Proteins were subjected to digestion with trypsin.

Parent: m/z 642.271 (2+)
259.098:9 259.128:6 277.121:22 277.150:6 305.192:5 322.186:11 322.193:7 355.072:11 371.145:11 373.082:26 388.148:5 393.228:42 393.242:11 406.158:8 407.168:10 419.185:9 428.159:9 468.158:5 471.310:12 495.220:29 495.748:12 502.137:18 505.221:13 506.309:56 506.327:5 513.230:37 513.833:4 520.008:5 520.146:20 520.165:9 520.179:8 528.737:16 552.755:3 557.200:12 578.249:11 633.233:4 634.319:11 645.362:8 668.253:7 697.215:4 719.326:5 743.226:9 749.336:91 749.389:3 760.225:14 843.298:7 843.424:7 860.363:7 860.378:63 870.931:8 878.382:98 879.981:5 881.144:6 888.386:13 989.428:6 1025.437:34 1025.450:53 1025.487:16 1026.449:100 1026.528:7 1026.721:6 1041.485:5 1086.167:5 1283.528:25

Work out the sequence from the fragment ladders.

The precursor at m/z 642.271, charge 2+, has a neutral mass of 1282.527 Da.

y ions in order from the C-terminus, measured from water plus a proton (19.018):
y2 322.186: +303.168 = a gap that may be F + R (this step gives no order)
y3 393.228: +71.042 = A
y4 506.309: +113.081 = L/I
y5 749.336: +243.027 = Y(+79.97)
y6 878.382: +129.046 = E
y7 1025.450: +147.068 = F
Gap between the last y ion and the whole peptide (MH+): 258.08 = maybe E + E

b ladder (N-terminus first), start = proton (1.007):
b2 259.098: +258.091 = maybe E + E
b3 406.158: +147.060 = F

From these steps alone: [258.091]FEY[Phospho]LA[303.168]. Read L as L or I.

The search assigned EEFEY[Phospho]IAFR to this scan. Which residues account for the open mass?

258.091: EE, 258.085 by calculation
303.168: FR, 303.170 by calculation
Whole peptide: calculated 1282.527 Da, measured 1282.527.

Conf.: secure, 99%
Fragment annotation: b(2)+ 259.098, y(2)+ 322.186, b(3)-H2O+ 388.148, y(3)+ 393.228, b(3)+ 406.158, int(Y[Phospho]IA) 428.159, int(FEY[Phospho]-H2O) 502.137, y(4)+ 506.309, y(7)++ 513.230, int(FEY[Phospho]) 520.146, int(EY[Phospho]IA) 557.200, int(FEY[Phospho]I) 633.233, y(5)+ 749.336, b(5)-H2O+ 760.225, y(6)-H2O+ 860.363, y(6)+ 878.382, y(7)+ 1025.450, p+ 1283.528